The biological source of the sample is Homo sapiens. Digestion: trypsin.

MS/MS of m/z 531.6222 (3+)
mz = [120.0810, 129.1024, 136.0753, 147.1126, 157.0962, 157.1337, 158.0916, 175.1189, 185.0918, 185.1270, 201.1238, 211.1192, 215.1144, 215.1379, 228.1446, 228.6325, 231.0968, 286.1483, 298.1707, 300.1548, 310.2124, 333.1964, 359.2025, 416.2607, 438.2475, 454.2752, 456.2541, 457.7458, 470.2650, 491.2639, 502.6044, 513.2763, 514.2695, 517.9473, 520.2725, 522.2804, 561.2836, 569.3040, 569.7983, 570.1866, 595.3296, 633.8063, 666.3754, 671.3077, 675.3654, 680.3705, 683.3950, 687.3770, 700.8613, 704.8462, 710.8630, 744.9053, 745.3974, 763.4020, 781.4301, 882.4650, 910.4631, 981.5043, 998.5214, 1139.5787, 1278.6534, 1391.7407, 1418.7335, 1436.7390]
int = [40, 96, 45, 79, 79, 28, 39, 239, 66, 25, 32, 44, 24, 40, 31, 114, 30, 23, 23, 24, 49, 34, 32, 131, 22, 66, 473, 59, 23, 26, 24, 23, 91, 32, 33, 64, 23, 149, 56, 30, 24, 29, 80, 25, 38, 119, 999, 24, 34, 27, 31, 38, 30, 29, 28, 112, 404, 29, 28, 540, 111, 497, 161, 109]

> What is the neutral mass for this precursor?
The value is 1591.845 Da, the product of (m/z − 1.00728) and 3.

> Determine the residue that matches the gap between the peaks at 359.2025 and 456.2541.
Between the peaks lies a gap of 97.0516, matching proline (P), for which the residue mass is 97.0528.

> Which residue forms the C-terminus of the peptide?
Residue: arginine (R).

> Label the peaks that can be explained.
175.1189	y1 +R
359.2025	y3 +PS
456.2541	y4 +P
228.6325	y4++
683.3950	y6 +AR
1139.5787	y10
185.0918	b2 +SP
454.2752	b4 +LR
680.3705	b6 +PE
910.4631	b8 +TE
981.5043	b9 +A
569.3040	b10++ +R
1418.7335	b13 +PPS
158.0916	y1-NH3
438.2475	y4-H2O
595.3296	y5-NH3
666.3754	y6-NH3
333.1964	y6-H2O++
561.2836	y10-H2O++
1278.6534	y11-NH3
1391.7407	y12-NH3
744.9053	y13-NH3++
763.4020	b7-H2O
700.8613	b13-H2O++
157.0962	a2
882.4650	a8
228.1446	int(AR)
231.0968	int(ET)

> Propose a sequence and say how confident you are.
1. SPLRPETEARPPSR	near certain

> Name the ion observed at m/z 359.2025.
m/z 359.2025, ion y3, the last 3 residues (PSR), charge 1+.

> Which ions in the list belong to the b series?
b2, b4, b6, b8, b9, b10 and b13.

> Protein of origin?
Isoform 2 of Synaptopodin (SYNPO, Q8N3V7-2), residues 738 to 751.